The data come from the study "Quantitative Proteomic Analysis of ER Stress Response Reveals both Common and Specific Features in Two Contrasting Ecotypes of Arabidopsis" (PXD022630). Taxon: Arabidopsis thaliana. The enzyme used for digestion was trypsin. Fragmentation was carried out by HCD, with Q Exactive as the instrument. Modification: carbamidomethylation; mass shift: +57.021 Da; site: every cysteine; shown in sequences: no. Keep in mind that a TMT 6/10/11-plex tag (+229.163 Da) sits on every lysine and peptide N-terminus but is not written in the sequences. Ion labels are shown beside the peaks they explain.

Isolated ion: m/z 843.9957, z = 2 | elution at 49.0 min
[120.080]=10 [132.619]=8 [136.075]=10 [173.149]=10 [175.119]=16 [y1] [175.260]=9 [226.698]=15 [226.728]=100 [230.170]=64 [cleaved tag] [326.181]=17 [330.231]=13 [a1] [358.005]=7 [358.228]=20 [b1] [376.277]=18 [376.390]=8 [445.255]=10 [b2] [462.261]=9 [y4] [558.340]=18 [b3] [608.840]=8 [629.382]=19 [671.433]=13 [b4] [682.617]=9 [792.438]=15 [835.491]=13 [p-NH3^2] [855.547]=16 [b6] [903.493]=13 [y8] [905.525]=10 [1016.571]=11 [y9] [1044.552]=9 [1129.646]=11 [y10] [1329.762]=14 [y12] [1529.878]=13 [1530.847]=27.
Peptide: QSILLALQELSSR
Est. probability: 99%
Chemical formula: C71[13C]4H132N19[15N]O23
Matched intensity: 43%
Backbone bonds with an ion: 8 of 12